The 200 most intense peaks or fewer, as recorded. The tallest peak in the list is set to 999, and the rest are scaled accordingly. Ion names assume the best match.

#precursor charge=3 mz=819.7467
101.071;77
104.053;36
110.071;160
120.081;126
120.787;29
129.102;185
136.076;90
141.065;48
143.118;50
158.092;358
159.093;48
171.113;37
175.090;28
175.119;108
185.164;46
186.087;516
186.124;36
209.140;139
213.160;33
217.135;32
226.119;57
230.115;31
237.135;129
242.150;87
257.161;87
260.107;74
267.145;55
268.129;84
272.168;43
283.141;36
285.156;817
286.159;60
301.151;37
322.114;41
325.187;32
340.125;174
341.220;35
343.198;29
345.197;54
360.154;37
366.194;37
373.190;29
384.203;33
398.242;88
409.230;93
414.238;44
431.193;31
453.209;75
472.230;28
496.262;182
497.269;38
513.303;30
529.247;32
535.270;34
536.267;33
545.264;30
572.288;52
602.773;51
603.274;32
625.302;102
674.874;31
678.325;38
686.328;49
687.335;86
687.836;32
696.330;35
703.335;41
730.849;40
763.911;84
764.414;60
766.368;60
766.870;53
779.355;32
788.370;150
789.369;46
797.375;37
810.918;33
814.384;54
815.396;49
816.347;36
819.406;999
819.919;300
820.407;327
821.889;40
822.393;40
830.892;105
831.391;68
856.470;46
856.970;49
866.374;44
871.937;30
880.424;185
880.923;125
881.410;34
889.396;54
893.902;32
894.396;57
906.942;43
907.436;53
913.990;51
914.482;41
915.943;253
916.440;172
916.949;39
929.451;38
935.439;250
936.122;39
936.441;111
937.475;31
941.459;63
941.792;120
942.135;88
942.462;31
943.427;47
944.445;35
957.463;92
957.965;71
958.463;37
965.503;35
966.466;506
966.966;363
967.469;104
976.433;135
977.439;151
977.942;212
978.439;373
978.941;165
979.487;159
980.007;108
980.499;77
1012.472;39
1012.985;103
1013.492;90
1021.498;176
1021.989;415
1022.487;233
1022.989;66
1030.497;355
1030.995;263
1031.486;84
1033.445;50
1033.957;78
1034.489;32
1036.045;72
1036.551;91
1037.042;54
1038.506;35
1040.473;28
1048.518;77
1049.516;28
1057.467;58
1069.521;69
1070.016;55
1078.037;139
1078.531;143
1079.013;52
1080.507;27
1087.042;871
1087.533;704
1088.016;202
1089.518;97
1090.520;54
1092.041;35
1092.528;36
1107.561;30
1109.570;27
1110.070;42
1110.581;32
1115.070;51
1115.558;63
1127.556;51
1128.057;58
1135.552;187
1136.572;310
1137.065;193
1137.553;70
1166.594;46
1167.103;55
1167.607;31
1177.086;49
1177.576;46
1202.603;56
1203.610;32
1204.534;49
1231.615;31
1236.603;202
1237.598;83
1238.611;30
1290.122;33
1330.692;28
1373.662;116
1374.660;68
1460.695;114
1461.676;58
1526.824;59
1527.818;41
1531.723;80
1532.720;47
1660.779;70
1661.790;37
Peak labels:
y1 175.119
y3 409.230
y4 496.262
y5 625.302
y6 788.370
y7 935.439
y8 1048.518
y9 1135.552
y10 1236.603
y11 1373.662
y11^2 687.335
y12 1460.695
y12^2 730.849
y13 1531.723
y13^2 766.368
y14 1660.779
y14^2 830.892
y15^2 880.424
y16^2 915.943
y17^2 966.466
y18^2 1030.497
y19^2 1087.042
y20^2 1136.572
b2 186.087
b3 285.156
b4 398.242
y11-H2O^2 678.325
y14-H2O^2 821.889
y16-H2O^2 906.942
y16-NH3^2 907.436
y17-H2O^2 957.463
y18-H2O^2 1021.498
y18-NH3^2 1021.989
y19-H2O^2 1078.037
b3-H2O 267.145
b3-NH3 268.129
a2 158.092
a3 257.161
int AV-CO 143.118
int AV 171.113
int VL-CO 185.164
int VL 213.160
int QT 230.115
int LQ 242.150
int QTA-H2O 283.141
int QTA 301.151
int LQT-H2O 325.187
int VLQ 341.220
int LQT 343.198
int LQTA 414.238
immonium Q 101.071
immonium H 110.071
immonium F 120.081
immonium Y 136.076
b3 M+1 286.159
y4 M+1 497.269
y11^2 M+1 687.836
y13^2 M+1 766.870
y6 M+1 789.369
y14-H2O^2 M+1 822.393
y14^2 M+1 831.391
y15^2 M+1 880.923
y16^2 M+1 916.440
y16^2 M+2 916.949
y7 M+1 936.441
y17-H2O^2 M+1 957.965
y17-H2O^2 M+2 958.463
y17^2 M+1 966.966
y17^2 M+2 967.469
y18-NH3^2 M+1 1022.487
y18-NH3^2 M+2 1022.989
y18^2 M+1 1030.995
y8 M+1 1049.516
y19-H2O^2 M+1 1078.531
y20^2 M+1 1137.065
y10 M+1 1237.598
y10 M+2 1238.611
y11 M+1 1374.660
y13 M+1 1532.720
y14 M+1 1661.790
Rank 1: NAVLQTAVEASHTSIFYESPHR
Certainty: 0.99
Formula: C108H165N31O35 | Precursor mass error: +4.0 ppm | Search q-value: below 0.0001 | From protein: Ribosomal RNA small subunit methyltransferase I (rsmI, B2UPG8) | Position in protein: 147-168 | Protein's organism: Akkermansia muciniphila | Neutral mass: 2456.218 Da | Residues whose order the peaks leave open: N1-A2, P20-H21
Looks chimeric with: HVFSTNQENFLMDGKPVKIISGEMHYPR (4+), giving b2 237.135, b3 384.203, b6 686.328, y5 703.335, b7 814.384, y7 889.396, b8 943.427, y8 976.433, b9 1057.467, y9 1089.518, y10 1202.603, b10 1204.534, y11 1330.692, y13 1526.824

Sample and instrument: organism=Akkermansia muciniphila ATCC BAA-835. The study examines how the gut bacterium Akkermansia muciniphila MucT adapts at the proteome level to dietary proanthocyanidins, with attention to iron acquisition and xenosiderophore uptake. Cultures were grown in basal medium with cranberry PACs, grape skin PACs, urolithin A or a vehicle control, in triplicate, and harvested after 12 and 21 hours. Conditions of this sample: strain: MucT (ATCC BAA-835); material: cells; medium: basal medium; treatment: vehicle control; time: 12 h. Protease: trypsin. Spectra were recorded on Orbitrap Exploris 480 using HCD fragmentation.